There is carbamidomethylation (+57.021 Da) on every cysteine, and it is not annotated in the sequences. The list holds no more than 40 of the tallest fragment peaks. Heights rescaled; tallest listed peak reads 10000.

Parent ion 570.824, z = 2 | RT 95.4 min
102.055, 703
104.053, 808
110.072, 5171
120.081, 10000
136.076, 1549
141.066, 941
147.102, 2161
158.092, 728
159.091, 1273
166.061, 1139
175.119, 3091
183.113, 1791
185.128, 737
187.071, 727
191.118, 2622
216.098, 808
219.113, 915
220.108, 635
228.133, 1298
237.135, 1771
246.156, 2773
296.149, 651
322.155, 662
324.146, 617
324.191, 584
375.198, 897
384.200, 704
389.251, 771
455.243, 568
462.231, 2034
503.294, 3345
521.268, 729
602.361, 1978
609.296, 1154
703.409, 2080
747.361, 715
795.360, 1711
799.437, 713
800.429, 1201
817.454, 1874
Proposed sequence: [-17.0265]-QVLNTVNTIR
Confidence: secure
Modifications: cyclisation to pyroglutamate on the N-terminus; Calculated monoisotopic mass: 1139.6299 Da; Share of listed intensity explained: 29%; Bond coverage: 6 of 9; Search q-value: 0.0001; Precursor neutral mass: 1139.633 Da
Peak identities:
m/z 158.092: y1-NH3
m/z 175.119: y1
m/z 183.113: a2
m/z 324.191: b3
m/z 389.251: y3
m/z 503.294: y4
m/z 521.268: b5-H2O
m/z 602.361: y5
m/z 703.409: y6
m/z 799.437: y7-H2O
m/z 800.429: y7-NH3
m/z 817.454: y7

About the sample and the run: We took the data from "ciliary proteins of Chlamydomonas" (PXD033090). Species of origin: Chlamydomonas reinhardtii. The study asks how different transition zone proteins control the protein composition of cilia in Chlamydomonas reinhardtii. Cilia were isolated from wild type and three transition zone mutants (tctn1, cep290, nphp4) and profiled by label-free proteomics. Cilia isolated by pH shock deciliation and sucrose gradient; RIPA lysis, acetone precipitation, reduction/alkylation, trypsin digestion in SDC; nano-LC C18 (EASY-nLC1200) on Q Exactive HF-X, DDA top 20 HCD; label-free quantification. Conditions of this sample: strain: 21gr (CC-1690, mt+); genotype: wild type; material: cilia. Proteins were digested with trypsin. MS/MS fragmentation: HCD.